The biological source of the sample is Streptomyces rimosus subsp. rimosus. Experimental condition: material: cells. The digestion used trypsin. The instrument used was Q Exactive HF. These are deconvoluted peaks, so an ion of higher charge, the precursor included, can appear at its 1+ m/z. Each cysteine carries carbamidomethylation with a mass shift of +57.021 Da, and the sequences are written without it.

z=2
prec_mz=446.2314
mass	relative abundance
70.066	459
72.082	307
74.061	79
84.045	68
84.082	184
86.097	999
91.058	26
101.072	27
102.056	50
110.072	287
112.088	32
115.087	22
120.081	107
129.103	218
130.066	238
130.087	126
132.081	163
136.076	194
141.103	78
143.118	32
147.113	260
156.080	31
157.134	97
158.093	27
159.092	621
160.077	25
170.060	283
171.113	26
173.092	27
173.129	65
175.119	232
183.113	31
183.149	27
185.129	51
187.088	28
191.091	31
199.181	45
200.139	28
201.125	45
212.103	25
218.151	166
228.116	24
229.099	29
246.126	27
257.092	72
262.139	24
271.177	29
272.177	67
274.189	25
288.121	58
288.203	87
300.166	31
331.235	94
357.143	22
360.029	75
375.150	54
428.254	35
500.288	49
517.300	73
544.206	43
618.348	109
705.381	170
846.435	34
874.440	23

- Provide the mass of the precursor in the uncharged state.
  890.448 Da. Working: subtract the proton mass 1.00728 from the m/z, then multiply by 2.

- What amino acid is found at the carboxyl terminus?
  It is lysine (K).

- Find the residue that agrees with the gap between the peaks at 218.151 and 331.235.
  Between the peaks lies a gap of 113.084, matching leucine or isoleucine (L/I), for which the residue mass is 113.084.

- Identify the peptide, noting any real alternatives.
  WSTADLAK
Confidence: near certain, 99%

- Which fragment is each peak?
  74.061: imm. T, 84.082: imm. K-NH3, 86.097: imm. L/I, 129.103: y1-H2O, 130.087: y1-NH3, 147.113: y1, 159.092: imm. W, 200.139: y2-H2O, 201.125: y2-NH3, 218.151: y2, 246.126: a2, 288.121: internal TAD, 331.235: y3, 375.150: internal STAD, 428.254: y4-H2O, 517.300: y5, 618.348: y6, 705.381: y7

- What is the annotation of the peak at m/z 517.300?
  The ion y5 accounts for m/z 517.300: the last 5 residues (ADLAK), charge 1+.

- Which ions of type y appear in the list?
  y1, y2, y3, y5, y6 and y7.